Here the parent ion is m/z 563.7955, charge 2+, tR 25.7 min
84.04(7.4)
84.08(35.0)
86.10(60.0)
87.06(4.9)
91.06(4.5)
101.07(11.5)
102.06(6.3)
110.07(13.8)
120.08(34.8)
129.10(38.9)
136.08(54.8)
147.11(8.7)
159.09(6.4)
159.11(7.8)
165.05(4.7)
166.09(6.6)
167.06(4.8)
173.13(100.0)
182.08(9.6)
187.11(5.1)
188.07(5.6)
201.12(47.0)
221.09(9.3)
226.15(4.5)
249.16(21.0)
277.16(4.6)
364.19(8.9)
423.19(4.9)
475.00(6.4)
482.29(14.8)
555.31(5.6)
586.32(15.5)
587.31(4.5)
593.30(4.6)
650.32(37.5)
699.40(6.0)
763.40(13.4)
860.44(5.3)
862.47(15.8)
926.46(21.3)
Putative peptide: TVYIGGLM[Oxidation]EK
Est. probability: 0.99
Elemental formula: C50H83N11O16S; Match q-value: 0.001; From protein: UDP-glucuronosyltransferase 3A1 (UGT3A1, Q6NUS8); Position in protein: 265-274; Residues the ladder does not order: T1-V2, G6-L7, M8-E9
What each peak is: 147.11 y1 +K, 423.19 y3 +M[Oxidation]E, 593.30 y5 +GL, 650.32 y6 +G, 763.40 y7 +I, 926.46 y8 +Y, 201.12 b2 +TV, 364.19 b3 +Y, 129.10 y1-H2O, 586.32 y6-CH4SO, 699.40 y7-CH4SO, 862.47 y8-CH4SO, 173.13 a2, 249.16 internal YI-CO, 277.16 internal YI, 84.04 immonium E-H2O, 84.08 immonium K-NH3, 86.10 immonium L/I, 102.06 immonium E, 136.08 immonium Y, 587.31 y6-CH4SO iso1

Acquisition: Biological source: Homo sapiens. Recorded for this sample: material: kidney tumour tissue; clinical group: renal cell carcinoma; extract: HLA class I immunopeptides (W6/32 immunoprecipitation); fraction: 3. No protease was added before measurement. Run on Q Exactive HF.